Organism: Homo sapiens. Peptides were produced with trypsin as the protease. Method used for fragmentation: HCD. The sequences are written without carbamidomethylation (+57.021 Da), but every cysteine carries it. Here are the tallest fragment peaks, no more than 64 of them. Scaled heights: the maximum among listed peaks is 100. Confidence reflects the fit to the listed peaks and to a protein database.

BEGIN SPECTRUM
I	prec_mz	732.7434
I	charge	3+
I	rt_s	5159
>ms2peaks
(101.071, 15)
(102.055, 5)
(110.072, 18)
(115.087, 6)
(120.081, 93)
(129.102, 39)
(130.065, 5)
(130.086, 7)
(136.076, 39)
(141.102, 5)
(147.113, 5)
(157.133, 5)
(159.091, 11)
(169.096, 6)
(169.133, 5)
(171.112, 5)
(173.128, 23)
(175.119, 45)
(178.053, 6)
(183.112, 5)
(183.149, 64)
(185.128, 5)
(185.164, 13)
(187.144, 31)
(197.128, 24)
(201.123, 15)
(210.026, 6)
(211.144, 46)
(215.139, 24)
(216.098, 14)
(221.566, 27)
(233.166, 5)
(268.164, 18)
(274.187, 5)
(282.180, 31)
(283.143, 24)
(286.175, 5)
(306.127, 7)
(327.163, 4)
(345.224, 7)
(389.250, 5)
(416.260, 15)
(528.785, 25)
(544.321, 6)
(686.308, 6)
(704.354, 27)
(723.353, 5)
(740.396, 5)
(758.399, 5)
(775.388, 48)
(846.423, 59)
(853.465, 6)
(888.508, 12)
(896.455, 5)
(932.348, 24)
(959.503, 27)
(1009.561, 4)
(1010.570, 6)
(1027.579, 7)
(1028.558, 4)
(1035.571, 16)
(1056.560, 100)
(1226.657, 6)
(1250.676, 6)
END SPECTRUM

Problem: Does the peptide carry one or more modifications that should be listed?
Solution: The answer is no.

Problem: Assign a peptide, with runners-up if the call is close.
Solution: LTAINGTSLVGLPLAACQAAVR 0.99

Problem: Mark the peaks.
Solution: y10 (1056.560); int. LP-CO (183.149); y8 (846.423); y7 (775.388); int. LP (211.144); y1 (175.119); a2 (187.144); int. PLA (282.180); y9 (959.503); y6 (704.354); y10^2 (528.785); b2-H2O (197.128); b2 (215.139); int. SL-CO (173.128); b3-H2O (268.164); y4 (416.260); Imm-Q (101.071); int. SL (201.123); b11 (1027.579); y3 (345.224); b9-H2O (853.465); y12 (1226.657); y5 (544.321); int. AI (185.128); b8 (758.399); int. GL (171.112); b3 (286.175); int. SL-H2O (183.112); y2 (274.187); int. AI-CO (157.133); b8-H2O (740.396); b11-H2O (1009.561)

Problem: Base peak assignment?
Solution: m/z 1056.560 is due to y10, that is, the last 10 residues (PLAACQAAVR), charge 1+.

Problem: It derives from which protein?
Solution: Amyloid-beta A4 precursor protein-binding family A member 3 (APBA3, O96018), residues 444 to 465.

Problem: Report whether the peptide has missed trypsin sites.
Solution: There are none.

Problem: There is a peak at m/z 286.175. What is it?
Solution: m/z 286.175 is b3: the first 3 residues (LTA), charge 1+.